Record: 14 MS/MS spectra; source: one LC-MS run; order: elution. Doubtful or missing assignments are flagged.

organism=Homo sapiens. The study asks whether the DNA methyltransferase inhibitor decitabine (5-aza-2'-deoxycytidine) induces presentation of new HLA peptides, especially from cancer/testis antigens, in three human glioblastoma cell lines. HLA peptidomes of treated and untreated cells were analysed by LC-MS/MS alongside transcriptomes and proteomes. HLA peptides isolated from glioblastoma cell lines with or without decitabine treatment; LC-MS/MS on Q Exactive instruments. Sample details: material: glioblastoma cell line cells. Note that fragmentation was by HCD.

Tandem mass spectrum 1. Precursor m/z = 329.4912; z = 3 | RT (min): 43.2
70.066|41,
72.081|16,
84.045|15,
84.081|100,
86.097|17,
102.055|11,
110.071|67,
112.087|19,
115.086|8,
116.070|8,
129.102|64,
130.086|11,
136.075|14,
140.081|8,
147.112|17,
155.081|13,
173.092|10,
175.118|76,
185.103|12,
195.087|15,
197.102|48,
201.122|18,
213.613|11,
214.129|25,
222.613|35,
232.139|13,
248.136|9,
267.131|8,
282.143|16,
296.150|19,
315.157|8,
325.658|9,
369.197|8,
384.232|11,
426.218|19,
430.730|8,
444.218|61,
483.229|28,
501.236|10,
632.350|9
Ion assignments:
  175.12 y1
  232.14 y2
  369.20 y3
  185.10 y3++
  426.22 y4
  213.61 y4++
  282.14 y5++
  325.66 y6++
  296.15 y8+++
  214.13 y2-H2O
  72.08 Imm-V
  110.07 Imm-H
  112.09 Imm-R-NH3
Top hit: (+43.01)-GHVSHGHGR
Reliability: confident

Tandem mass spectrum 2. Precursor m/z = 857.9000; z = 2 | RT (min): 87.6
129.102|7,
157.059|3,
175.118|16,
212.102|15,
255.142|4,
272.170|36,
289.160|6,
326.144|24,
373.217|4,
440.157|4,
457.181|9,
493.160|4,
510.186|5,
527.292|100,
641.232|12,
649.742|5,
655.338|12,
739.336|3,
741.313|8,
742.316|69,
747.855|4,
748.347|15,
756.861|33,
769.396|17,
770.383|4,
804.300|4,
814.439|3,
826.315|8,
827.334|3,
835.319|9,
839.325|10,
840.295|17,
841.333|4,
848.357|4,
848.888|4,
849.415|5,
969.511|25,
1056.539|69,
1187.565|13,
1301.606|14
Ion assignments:
  175.12 y1
  272.17 y2
  373.22 y3
  527.29 y5
  769.40 y7
  969.51 y9
  1056.54 y10
  1187.57 y11
  1301.61 y12
  756.86 y14++
  255.14 y2-NH3
  747.86 y14-H2O++
  748.35 y14-NH3++
  510.19 b5-NH3
  641.23 b6-NH3
  848.89 precursor-NH3++
  212.10 PN internal
  326.14 PNN internal
  457.18 PNNM internal
Top hit: NSPNNMSLSNQPGTPR isolated at M+1
Reliability: probable

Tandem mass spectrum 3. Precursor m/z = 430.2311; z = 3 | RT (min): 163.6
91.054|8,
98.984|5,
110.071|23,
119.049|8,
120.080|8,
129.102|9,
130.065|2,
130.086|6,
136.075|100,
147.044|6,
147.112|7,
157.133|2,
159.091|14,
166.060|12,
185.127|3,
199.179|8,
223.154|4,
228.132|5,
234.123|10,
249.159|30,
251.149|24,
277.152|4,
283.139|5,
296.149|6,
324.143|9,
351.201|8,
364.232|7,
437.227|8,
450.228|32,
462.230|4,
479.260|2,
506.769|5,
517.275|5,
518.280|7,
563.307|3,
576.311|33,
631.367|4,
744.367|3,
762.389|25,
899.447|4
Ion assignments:
  147.11 y1
  351.20 y3
  479.26 y4
  576.31 y5
  762.39 y6
  899.45 y7
  450.23 y7++
  506.77 y8++
  563.31 y9++
  277.15 b2
  129.10 y1-H2O
  130.09 y1-NH3
  462.23 y4-NH3
  249.16 a2
  223.15 IH-CO internal
  251.15 IH internal
  283.14 PQG internal
  296.15 HW-CO internal
  324.14 HW internal
  364.23 LIH internal
  437.23 IHW internal
  110.07 Imm-H
  120.08 Imm-F
  136.08 Imm-Y
  159.09 Imm-W
Top hit: YLIHWPQGFK
Reliability: confident

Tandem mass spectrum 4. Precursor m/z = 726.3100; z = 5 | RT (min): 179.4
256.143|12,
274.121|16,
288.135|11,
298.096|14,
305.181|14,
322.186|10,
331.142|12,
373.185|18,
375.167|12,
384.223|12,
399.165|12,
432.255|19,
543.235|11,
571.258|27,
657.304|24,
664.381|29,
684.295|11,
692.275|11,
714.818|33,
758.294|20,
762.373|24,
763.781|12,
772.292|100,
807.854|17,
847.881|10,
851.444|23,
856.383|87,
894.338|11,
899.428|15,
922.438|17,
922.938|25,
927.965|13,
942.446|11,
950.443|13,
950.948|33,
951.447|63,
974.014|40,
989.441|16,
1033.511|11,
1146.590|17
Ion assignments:
  432.26 y4
  762.37 y7
  899.43 y8
  657.30 y12++
  714.82 y13++
  807.85 y14++
  856.38 y15++
  571.26 y15+++
  298.10 b2
  692.28 b11++
  772.29 b12++
  763.78 b12-NH3++
  373.19 PFQ internal
  399.17 PWD internal
  684.30 PWDGLD internal
Top hit: HC(+57.02)WDTFVDHQGC(+57.02)PFQPWDGLDEHSQDLSGR isolated at M+1
Reliability: probable

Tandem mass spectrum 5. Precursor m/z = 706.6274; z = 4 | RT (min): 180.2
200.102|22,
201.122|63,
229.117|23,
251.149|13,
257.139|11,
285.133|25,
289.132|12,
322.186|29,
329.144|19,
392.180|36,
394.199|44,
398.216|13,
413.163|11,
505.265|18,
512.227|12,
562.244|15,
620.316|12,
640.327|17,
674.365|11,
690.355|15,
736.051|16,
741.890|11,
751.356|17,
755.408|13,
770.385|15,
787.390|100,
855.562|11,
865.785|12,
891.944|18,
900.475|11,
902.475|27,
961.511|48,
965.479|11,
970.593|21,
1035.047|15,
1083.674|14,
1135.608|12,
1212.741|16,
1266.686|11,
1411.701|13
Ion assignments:
  562.24 y5
  787.39 y7
  394.20 y7++
  900.48 y8
  1411.70 y13
  961.51 y18++
  1035.05 y19++
  736.05 y20+++
  229.12 b2
  392.18 b3
  505.27 b4
  755.41 b6
  902.48 b7
  620.32 y11-H2O++
  1266.69 b11-H2O
  201.12 a2
  251.15 IH internal
  257.14 HF-CO internal
  285.13 HF internal
  398.22 IHF internal
  413.16 PGEE internal
Top hit: DLYLIHFPVSVKPGEEVIPKDENGK
Reliability: probable

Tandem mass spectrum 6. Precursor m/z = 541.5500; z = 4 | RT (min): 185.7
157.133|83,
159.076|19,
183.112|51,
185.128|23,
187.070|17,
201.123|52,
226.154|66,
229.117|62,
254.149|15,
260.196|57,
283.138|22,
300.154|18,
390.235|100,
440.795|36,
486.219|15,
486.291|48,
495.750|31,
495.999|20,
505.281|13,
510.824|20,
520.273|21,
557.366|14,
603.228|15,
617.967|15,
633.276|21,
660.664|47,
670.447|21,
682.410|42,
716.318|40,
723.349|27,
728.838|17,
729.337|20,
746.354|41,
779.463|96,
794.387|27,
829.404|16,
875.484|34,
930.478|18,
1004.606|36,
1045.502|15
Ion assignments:
  260.20 y2
  486.29 y4
  682.41 y6
  779.46 y7
  390.24 y7++
  1004.61 y9
  229.12 b2
  300.15 b3
  201.12 a2
  520.27 PPVPE internal
Top hit: LDALSN(+0.98)FHFIPKPPVPEIK
Reliability: likely
Could also be: LDALSNFHFIPKPPVPEIK isolated at M+1 [unlikely]
The 1 Da shift has two readings: isotope or deamidation.

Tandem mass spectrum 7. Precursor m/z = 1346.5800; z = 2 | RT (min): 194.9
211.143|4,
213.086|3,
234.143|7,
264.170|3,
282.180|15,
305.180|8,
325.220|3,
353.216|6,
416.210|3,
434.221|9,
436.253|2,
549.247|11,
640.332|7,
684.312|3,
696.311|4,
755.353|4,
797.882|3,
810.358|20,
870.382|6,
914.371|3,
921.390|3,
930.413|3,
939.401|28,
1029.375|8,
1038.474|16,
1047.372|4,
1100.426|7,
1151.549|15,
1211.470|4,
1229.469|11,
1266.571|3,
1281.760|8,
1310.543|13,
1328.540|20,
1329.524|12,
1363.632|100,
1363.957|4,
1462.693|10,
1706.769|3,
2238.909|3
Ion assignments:
  234.14 y2
  305.18 y3
  434.22 y4
  549.25 y5
  696.31 y6
  810.36 y7
  939.40 y8
  1038.47 y9
  1151.55 y10
  1266.57 y11
  1363.63 y12
  1462.69 y13
  1706.77 y15
  282.18 b3
  353.22 b4
  640.33 b7
  755.35 b8
  870.38 b9
  1100.43 b11
  1229.47 b12
  1328.54 b13
  416.21 y4-H2O
  921.39 y8-H2O
  264.17 b3-H2O
  436.25 b5-H2O
  1211.47 b12-H2O
  1310.54 b13-H2O
  325.22 a4
  211.14 PL internal
  213.09 PD internal
Top hit: APLATGEDDDDEVPDLVENFDEASK isolated at M+1
Reliability: probable

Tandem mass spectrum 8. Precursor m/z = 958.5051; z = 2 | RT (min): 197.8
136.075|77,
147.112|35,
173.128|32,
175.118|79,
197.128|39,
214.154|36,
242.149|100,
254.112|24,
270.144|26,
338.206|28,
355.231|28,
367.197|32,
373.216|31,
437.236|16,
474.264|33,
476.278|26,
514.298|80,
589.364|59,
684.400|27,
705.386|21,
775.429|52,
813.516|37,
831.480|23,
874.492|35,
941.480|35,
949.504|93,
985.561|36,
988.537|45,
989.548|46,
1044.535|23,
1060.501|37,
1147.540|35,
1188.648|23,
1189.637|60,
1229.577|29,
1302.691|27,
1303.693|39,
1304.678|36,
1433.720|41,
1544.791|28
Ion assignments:
  175.12 y1
  476.28 y4
  589.36 y5
  775.43 y7
  874.49 y8
  988.54 y9
  1188.65 y11
  1303.69 y12
  242.15 b2
  355.23 b3
  338.21 b3-NH3
  214.15 a2
  949.50 precursor-NH3++
  989.55 y9 isotope
Top hit: QLLQEDSLNVADLTSLR isolated at M+1
Reliability: probable

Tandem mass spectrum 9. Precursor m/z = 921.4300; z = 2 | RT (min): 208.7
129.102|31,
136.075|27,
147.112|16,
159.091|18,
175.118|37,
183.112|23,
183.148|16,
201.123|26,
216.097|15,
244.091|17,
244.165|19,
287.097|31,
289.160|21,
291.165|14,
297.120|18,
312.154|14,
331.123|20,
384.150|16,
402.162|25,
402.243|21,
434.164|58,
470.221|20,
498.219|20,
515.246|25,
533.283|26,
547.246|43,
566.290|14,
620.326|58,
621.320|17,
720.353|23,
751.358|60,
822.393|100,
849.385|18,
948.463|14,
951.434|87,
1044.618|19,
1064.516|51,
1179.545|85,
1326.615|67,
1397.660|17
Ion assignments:
  175.12 y1
  289.16 y2
  402.24 y3
  533.28 y4
  620.33 y5
  751.36 y6
  822.39 y7
  951.43 y8
  1064.52 y9
  1179.55 y10
  1326.62 y11
  1397.66 y12
  201.12 b2
  515.25 b5
  183.11 b2-H2O
  312.15 b3-H2O
  498.22 b5-NH3
  216.10 EN-CO internal
  244.09 EN internal
  331.12 SEN internal
  402.16 SENA internal
Top hit: LSENAFDLEAMSMLNR isolated at M+1
Reliability: probable

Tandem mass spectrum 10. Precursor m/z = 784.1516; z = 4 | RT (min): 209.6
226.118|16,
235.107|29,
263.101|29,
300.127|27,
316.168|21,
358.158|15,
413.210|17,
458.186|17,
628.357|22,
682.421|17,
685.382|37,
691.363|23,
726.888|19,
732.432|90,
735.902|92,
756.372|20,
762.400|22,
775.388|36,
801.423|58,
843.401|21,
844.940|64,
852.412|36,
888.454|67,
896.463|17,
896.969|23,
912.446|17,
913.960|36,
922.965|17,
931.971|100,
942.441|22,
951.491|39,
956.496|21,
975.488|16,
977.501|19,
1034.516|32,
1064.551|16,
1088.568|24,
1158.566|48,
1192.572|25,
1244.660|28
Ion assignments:
  682.42 y6
  628.36 y12++
  685.38 y13++
  735.90 y14++
  801.42 y15++
  844.94 y16++
  888.45 y17++
  931.97 y18++
  316.17 b3
  1158.57 b10
  922.97 y18-H2O++
  358.16 EDI internal
Top hit: AMIIDKLEEDISSSMTNSTAASRPPVTLR
Reliability: probable

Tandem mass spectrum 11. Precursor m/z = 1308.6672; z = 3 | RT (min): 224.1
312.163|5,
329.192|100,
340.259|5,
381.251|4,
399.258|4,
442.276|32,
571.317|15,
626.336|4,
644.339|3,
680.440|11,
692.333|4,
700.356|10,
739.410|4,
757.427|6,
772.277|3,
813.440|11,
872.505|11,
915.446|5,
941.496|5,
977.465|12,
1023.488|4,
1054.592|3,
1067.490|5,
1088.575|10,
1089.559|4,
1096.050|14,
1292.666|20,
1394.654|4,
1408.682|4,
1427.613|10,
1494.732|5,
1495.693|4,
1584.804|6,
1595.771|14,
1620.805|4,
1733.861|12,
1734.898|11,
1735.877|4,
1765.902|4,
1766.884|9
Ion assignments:
  329.19 y3
  442.28 y4
  571.32 y5
  700.36 y6
  813.44 y7
  1088.58 y9
  1292.67 y11
  1494.73 y13
  1595.77 y14
  1765.90 y16
  1096.05 y21++
  340.26 b3
  757.43 b8
  941.50 b10
  1620.81 b16
  1733.86 b17
  312.16 y3-NH3
  739.41 b8-H2O
  399.26 LIAT internal
  692.33 PHESQI internal
Top hit: ILIATGGMPSTPHESQIPGASLGITSDGFFQLEELPGR
Reliability: probable

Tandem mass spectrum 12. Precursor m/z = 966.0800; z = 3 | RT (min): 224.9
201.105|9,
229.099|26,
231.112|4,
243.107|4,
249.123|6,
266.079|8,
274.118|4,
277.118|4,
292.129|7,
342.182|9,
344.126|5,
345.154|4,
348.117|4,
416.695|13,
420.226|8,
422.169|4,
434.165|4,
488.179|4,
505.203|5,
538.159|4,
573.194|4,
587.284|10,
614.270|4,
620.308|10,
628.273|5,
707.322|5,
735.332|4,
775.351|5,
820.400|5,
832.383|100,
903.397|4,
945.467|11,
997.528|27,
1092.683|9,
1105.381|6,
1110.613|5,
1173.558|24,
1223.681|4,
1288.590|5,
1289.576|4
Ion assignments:
  420.23 y3
  620.31 y5
  735.33 y6
  832.38 y7
  416.70 y7++
  945.47 y8
  1173.56 y10
  587.28 y10++
  1288.59 y11
  775.35 y13++
  277.12 b2
  1105.38 b8
  422.17 b3-H2O
  249.12 a2
  201.11 PM-CO internal
  229.10 PM internal
  243.11 AGN internal
  292.13 YQ internal
  342.18 PMI internal
  344.13 DPM internal
  434.17 GNFD internal
  538.16 C(+57.02)DFD internal
  573.19 PDAEC(+57.02) internal
Top hit: EFYQC(+57.02)DFDIAGNFDPMIPDAEC(+57.02)LK isolated at M+1
Reliability: probable

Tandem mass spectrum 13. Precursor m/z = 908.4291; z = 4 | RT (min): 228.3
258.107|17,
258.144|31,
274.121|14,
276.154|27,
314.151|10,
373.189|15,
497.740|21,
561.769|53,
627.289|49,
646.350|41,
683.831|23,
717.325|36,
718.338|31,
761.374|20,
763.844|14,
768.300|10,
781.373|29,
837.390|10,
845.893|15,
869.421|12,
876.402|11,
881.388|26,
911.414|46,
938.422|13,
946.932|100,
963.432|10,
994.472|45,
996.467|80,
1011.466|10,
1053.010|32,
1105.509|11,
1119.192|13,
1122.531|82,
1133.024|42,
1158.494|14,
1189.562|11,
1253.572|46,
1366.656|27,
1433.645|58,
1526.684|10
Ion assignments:
  276.15 y2
  646.35 y5
  761.37 y6
  876.40 y7
  963.43 y8
  1433.65 y13
  717.33 y13++
  781.37 y14++
  845.89 y15++
  911.41 y16++
  946.93 y17++
  996.47 y18++
  1053.01 y19++
  1133.02 y20++
  1189.56 y21++
  258.11 b2
  768.30 b6
  881.39 b7
  994.47 b8
  497.74 b8++
  1122.53 b9
  561.77 b9++
  1253.57 b10
  627.29 b10++
  1366.66 b11
  683.83 b11++
  1526.68 b12
  763.84 b12++
  1119.19 b29+++
  258.14 y2-H2O
  938.42 y17-NH3++
  1105.51 b9-NH3
  274.12 LC(+57.02) internal
  373.19 LQM internal
Top hit: (+43.01)-DVMQNHLLQMLC(+57.02)LVAMEKPASTNSDDVRDEK
Reliability: confident

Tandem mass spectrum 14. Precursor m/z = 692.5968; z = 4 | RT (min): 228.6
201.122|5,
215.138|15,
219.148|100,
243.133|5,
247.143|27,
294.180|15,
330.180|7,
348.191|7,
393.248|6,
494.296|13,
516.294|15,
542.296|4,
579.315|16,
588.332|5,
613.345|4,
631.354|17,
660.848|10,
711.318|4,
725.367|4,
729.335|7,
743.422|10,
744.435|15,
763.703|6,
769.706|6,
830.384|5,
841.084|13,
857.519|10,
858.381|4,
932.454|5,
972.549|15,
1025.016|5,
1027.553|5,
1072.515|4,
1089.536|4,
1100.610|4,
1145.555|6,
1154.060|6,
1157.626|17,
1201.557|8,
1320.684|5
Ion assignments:
  294.18 y2
  393.25 y3
  494.30 y4
  631.35 y5
  744.44 y6
  857.52 y7
  972.55 y8
  1100.61 y9
  1157.63 y10
  579.32 y10++
  1320.68 y11
  660.85 y11++
  725.37 y12++
  932.45 y16++
  1025.02 y18++
  1089.54 y19++
  1154.06 y20++
  769.71 y20+++
  841.08 y22+++
  247.14 b2
  348.19 b3
  613.35 y5-H2O
  542.30 y9-NH3++
  330.18 b3-H2O
  219.15 a2
  201.12 VT internal
  215.14 TL internal
  243.13 LE internal
Top hit: FVTLEEGKGDLEEYGQDLLHTVFK
Reliability: confident